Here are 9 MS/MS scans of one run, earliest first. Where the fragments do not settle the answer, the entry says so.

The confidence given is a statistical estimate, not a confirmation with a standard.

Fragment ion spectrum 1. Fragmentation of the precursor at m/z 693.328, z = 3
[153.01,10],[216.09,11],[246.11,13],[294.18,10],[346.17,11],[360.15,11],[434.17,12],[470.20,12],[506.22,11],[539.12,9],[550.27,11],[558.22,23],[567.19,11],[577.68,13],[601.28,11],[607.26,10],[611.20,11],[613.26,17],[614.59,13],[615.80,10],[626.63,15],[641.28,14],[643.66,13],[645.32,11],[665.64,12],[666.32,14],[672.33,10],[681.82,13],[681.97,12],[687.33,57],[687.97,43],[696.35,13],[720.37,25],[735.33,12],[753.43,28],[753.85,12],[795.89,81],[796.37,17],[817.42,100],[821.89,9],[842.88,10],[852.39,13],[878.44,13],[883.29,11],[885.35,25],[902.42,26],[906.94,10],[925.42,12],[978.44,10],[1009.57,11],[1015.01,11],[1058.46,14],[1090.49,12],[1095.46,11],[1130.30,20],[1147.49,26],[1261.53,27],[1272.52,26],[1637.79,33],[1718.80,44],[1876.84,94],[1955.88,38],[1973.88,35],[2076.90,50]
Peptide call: NSGTQSDGEEKQPGLVM(+15.99)ER - fairly confident
Bond coverage: 6 of 18
Peak identities: 550.27 -> y4, 720.37 -> y6 +GL, 817.42 -> y7 +P, 795.89 -> y14++, 1718.80 -> y15 +Q, 1876.84 -> y17 +GT, 360.15 -> b4, 1261.53 -> b12, 434.17 -> y3-NH3, 470.20 -> b5-H2O, 558.22 -> b6-NH3, 246.11 -> internal SGT

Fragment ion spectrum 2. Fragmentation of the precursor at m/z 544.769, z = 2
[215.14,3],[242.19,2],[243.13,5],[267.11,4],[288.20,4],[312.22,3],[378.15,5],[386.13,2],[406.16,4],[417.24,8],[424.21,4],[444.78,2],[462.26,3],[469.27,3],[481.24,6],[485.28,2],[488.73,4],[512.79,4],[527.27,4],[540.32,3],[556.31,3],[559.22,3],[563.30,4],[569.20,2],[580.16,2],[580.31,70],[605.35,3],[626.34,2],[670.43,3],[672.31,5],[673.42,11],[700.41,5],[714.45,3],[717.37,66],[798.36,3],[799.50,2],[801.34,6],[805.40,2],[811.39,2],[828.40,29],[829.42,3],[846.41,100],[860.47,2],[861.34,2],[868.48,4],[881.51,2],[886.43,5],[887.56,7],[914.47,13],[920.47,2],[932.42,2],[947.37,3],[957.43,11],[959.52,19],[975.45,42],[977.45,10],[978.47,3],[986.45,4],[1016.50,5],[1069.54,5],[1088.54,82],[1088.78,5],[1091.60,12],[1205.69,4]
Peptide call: LEEHYELR - confident
Bond coverage: 6 of 7
Peak identities: 288.20 -> y2 +LR, 417.24 -> y3 +E, 580.31 -> y4 +Y, 717.37 -> y5 +H, 846.41 -> y6 +E, 975.45 -> y7 +E, 801.34 -> b6, 828.40 -> y6-H2O, 957.43 -> y7-H2O, 1088.54 -> precursor

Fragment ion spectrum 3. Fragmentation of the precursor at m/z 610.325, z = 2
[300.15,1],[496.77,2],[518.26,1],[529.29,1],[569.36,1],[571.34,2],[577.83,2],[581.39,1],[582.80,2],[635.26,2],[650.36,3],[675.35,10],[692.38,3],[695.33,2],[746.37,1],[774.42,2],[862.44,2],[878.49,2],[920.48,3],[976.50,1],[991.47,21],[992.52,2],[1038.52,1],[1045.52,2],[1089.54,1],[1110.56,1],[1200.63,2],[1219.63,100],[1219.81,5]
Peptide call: LDAEVPTRYR - fairly confident
Bond coverage: 3 of 9
Peak identities: 692.38 -> y5, 920.48 -> y7 +EV, 300.15 -> b3 +LDA, 1045.52 -> b9, 675.35 -> y5-NH3, 774.42 -> y6-NH3, 1089.54 -> y9-NH3

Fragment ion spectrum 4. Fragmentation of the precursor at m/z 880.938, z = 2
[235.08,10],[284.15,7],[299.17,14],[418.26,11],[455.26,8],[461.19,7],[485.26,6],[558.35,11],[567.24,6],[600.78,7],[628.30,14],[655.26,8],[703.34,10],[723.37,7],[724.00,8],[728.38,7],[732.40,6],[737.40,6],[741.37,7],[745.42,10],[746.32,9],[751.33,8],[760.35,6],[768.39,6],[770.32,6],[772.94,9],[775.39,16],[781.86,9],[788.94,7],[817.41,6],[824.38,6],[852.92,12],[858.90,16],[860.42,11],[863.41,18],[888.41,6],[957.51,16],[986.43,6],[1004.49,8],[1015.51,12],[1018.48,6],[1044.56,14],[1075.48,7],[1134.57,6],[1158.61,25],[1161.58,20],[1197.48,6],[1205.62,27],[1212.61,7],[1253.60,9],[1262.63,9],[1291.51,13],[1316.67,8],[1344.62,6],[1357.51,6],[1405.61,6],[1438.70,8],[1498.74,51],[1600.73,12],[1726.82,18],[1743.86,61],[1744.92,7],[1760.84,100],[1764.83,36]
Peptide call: LNAAEEM(+15.99)LQQELLSR - fairly confident
Bond coverage: 4 of 14
Peak identities: 745.42 -> y6, 1262.63 -> y10, 299.17 -> b3 +LNA, 888.41 -> b8, 860.42 -> a8

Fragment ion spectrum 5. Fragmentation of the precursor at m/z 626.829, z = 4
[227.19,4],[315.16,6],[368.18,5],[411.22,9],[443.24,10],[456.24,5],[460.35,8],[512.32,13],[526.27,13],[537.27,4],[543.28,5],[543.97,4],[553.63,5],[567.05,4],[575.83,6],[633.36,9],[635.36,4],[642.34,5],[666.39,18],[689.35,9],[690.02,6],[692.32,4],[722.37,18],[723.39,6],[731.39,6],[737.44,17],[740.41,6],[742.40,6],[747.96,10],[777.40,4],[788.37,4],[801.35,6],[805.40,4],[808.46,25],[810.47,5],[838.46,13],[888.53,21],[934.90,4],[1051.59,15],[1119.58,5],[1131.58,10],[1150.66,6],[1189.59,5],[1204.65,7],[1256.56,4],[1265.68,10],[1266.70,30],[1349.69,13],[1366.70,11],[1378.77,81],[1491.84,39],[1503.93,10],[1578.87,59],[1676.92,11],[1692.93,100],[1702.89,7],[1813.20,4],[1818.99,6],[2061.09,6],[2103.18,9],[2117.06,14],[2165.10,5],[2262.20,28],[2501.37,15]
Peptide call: ELPPGVEELLNKGQDPLADRGEK - tentative
Peak identities: 443.24 -> y8++, 690.02 -> y19+++, 2165.10 -> y20 +P, 1131.58 -> y21++ +P, 722.37 -> b7, 315.16 -> y3-H2O
Likely co-fragmented peptide: ALNSIIDVYHKYSLIK (3+, m/z 626.35): 1051.59 -> y8, 1150.66 -> y9, 1265.68 -> y10, 1378.77 -> y11, 1491.84 -> y12, 1578.87 -> y13, 1692.93 -> y14

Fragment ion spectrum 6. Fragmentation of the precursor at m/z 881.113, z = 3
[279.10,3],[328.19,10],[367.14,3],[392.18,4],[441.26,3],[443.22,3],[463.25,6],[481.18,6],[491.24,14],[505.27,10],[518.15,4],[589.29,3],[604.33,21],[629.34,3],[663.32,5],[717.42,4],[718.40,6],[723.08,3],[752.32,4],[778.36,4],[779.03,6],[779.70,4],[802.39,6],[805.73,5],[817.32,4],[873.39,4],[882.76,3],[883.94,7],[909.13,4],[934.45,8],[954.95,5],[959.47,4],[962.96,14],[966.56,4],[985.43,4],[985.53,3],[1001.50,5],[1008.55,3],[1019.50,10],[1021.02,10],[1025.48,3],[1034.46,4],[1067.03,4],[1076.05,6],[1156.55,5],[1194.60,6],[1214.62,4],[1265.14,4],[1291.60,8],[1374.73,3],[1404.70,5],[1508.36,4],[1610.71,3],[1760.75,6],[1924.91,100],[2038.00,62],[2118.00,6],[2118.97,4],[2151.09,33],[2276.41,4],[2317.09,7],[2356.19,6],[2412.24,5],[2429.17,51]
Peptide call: LVDYILGTYQAIDEDTNKAASNVK - fairly confident
Bond coverage: 10 of 23
Peak identities: 1291.60 -> y12, 1404.70 -> y13 +I, 802.39 -> y15++ +QA, 934.45 -> y17++ +TY, 962.96 -> y18++ +G, 2038.00 -> y19 +L, 1019.50 -> y19++, 2151.09 -> y20 +I, 1076.05 -> y20++, 2429.17 -> y22 +DY, 328.19 -> b3 +LVD, 491.24 -> b4 +Y, 604.33 -> b5 +I, 717.42 -> b6 +L, 1924.91 -> b17, 1067.03 -> y20-H2O++, 463.25 -> a4, 279.10 -> internal DY, 505.27 -> internal DYIL

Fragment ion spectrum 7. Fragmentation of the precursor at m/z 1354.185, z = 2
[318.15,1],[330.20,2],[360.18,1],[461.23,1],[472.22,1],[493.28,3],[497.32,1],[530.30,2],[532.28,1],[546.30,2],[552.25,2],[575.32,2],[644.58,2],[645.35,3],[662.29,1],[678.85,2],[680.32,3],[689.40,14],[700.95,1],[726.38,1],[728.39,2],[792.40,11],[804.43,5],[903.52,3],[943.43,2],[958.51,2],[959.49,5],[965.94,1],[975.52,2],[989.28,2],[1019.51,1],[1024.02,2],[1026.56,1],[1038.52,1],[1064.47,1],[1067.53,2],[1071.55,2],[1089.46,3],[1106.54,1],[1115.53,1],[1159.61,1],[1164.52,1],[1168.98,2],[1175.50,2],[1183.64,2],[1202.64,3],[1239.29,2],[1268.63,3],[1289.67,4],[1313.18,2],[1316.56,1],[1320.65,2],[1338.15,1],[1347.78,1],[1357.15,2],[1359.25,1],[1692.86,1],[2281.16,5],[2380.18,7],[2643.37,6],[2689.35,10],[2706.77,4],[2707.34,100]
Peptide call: VIDVFAM(+15.99)PQSGTGVSVEAVDPVFQAK - fairly confident
Bond coverage: 9 of 25
Peak identities: 493.28 -> y4, 689.40 -> y6 +PV, 804.43 -> y7 +D, 1202.64 -> y11, 1289.67 -> y12 +S, 958.51 -> y19++, 1067.53 -> y21++ +AM(+15.99), 2380.18 -> y23 +VF, 645.35 -> b6, 792.40 -> b7 +M(+15.99), 575.32 -> y5-NH3, 2707.34 -> precursor

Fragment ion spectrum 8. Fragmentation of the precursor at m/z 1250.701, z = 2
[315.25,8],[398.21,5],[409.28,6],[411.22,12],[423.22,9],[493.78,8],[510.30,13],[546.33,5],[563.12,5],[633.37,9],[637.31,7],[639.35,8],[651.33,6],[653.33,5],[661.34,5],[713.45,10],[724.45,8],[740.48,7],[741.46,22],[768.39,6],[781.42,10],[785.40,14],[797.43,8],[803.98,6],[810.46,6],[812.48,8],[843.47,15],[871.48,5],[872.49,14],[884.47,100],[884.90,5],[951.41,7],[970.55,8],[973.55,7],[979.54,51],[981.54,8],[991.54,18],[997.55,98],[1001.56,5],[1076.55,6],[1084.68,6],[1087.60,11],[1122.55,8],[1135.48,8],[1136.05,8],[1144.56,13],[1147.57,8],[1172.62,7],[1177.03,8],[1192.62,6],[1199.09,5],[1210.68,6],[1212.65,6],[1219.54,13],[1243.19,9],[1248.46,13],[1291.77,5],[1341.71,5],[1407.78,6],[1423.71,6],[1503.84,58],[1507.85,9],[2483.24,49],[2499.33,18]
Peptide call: DLVTVEQVLPPVEPIPLGELSQK - fairly confident
Bond coverage: 6 of 22
Peak identities: 661.34 -> y6, 871.48 -> y8 +PL, 1210.68 -> y11 +EPI, 1503.84 -> y14 +PPV, 785.40 -> b7, 884.47 -> b8 +V, 997.55 -> b9 +L, 411.22 -> b4-H2O, 510.30 -> b5-H2O, 768.39 -> b7-NH3, 979.54 -> b9-H2O, 423.22 -> internal PPVE

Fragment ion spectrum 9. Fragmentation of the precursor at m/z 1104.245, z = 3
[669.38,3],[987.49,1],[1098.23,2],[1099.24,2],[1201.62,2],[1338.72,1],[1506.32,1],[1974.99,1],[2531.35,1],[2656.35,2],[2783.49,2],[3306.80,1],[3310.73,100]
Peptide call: WNLLQQQTTTTSSKNLEPLFETYLSVLR - tentative
Peak identities: 669.38 -> y11++, 2656.35 -> y23, 987.49 -> b17++, 1098.23 -> precursor-H2O+++, 3310.73 -> precursor

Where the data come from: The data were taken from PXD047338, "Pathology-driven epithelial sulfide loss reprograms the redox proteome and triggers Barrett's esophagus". The sample was prepared from Homo sapiens. Sample conditions: material: esophageal biopsy. Proteins were digested with trypsin. MS instrument: timsTOF Pro 2.